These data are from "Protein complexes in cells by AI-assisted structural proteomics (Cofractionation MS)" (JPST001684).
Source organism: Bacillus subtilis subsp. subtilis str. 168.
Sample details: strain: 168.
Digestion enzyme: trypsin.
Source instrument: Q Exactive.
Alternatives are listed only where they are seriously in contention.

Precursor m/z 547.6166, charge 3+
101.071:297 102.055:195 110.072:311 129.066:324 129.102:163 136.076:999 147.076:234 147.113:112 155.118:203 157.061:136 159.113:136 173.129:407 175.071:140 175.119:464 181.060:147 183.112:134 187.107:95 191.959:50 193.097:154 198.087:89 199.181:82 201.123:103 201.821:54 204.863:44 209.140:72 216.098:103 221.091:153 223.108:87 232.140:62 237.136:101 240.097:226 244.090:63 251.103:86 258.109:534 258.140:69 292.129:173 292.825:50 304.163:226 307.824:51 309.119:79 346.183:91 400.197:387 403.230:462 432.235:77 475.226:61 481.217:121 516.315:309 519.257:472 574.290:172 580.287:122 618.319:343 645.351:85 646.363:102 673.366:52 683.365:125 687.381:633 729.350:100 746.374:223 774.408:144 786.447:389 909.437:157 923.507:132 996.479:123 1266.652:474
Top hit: SSTVGASQHVIVENGR
Match probability: 99%
Modifications: none
Theoretical neutral mass: 1639.8278 Da
Intensity explained: 37%
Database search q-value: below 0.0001
Protein: UPF0047 protein YugU (yugU, O05243)
Neutral mass: 1639.828 Da
Order taken from the database: G5-Q8
What each peak is:
101.07: imm(Q)
102.06: imm(E)
110.07: imm(H)
147.08: a2
157.06: b2-H2O
175.07: b2
175.12: y1
198.09: GAS-H2O internal
216.10: GAS internal
232.14: y2
258.11: b3-H2O
346.18: y3
475.23: y4
574.29: y5
683.37: y13 2+
687.38: y6
786.45: y7
923.51: y8
1266.65: y12